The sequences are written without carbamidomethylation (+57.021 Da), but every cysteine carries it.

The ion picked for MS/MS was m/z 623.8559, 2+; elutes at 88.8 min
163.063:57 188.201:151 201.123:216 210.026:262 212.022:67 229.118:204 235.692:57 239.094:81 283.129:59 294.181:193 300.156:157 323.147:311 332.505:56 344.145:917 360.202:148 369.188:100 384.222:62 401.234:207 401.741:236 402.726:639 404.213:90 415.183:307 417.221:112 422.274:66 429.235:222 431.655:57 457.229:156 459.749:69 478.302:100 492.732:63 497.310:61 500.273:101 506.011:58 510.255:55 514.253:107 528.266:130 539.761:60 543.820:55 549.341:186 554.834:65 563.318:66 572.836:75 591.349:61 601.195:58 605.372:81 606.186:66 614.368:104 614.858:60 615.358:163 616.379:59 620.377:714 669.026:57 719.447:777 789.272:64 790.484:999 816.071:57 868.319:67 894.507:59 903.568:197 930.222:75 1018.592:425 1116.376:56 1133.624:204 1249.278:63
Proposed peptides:
  LDDLAVAAAIFK | high, 99%
Modifications: none
Calculated mass: 1245.6969 Da
Intensity explained: 57%
Bonds covered: 9 of 11
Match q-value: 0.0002
Ion assignments: [(294.181, "y2"), (478.302, "y4"), (549.341, "y5"), (620.377, "y6"), (719.447, "y7"), (790.484, "y8"), (903.568, "y9"), (1018.592, "y10"), (1133.624, "y11"), (229.118, "b2"), (344.145, "b3"), (457.229, "b4"), (528.266, "b5"), (510.255, "b5-18"), (201.123, "a2"), (429.235, "a4"), (500.273, "a5"), (300.156, "internal DLA"), (415.183, "internal DDLA")]

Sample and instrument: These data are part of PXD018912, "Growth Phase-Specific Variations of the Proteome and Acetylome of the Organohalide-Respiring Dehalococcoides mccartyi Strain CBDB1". Sampled organism(s): Dehalococcoides mccartyi CBDB1. Urea lysis with freeze/thaw and sonication, DTT/IAA, trypsin digestion, C18 desalting; acetyl-lysine peptides enriched with PTMScan antibody beads; nanoLC C18 100 min gradient, Orbitrap Fusion or Q Exactive HF, HCD data-dependent acquisition. The sample: strain: CBDB1; material: cells; medium: carbonate-buffered synthetic medium with acetate, hydrogen and 1,2,3-trichlorobenzene. Proteolytic enzyme: trypsin.